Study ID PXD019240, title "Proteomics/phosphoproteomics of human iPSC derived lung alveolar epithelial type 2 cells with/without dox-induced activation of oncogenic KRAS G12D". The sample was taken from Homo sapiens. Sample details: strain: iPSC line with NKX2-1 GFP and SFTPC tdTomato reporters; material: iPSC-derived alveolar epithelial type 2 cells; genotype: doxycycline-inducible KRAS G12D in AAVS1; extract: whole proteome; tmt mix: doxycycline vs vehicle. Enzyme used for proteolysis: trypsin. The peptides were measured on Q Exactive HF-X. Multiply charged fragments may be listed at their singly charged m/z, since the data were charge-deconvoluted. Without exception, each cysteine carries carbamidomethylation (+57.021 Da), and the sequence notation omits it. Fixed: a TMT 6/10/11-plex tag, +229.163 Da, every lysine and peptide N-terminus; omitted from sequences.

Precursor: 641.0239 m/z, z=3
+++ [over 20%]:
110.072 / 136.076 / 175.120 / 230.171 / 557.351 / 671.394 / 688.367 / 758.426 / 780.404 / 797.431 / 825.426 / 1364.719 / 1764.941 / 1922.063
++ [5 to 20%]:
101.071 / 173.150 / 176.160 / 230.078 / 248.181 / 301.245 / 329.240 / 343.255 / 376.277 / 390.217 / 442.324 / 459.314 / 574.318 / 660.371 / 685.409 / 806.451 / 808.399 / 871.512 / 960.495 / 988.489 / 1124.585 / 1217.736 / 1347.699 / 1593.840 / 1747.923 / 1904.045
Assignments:
| m/z | ion |
|---|---|
| 175.120 | y1+ |
| 806.451 | y4+ |
| 1364.719 | y9+ |
| 329.240 | b1+ |
| 442.324 | b2+ |
| 557.351 | b3+ |
| 685.409 | b4+ |
| 1347.699 | y9-NH3+ |
| 301.245 | a1+ |
| 101.071 | imm Q |
| 230.171 | intact tag |
Shortlist:
1. VIDQSTLEKCNR (confidence 90%)
Formula: C75[13C]8H143N21[15N]2O26S
Mass error: -0.3 ppm
Intensity explained: 26%
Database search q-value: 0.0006
Neutral mass: 1920.050 Da
Stretches of unproven order: S5-E8, K9-N11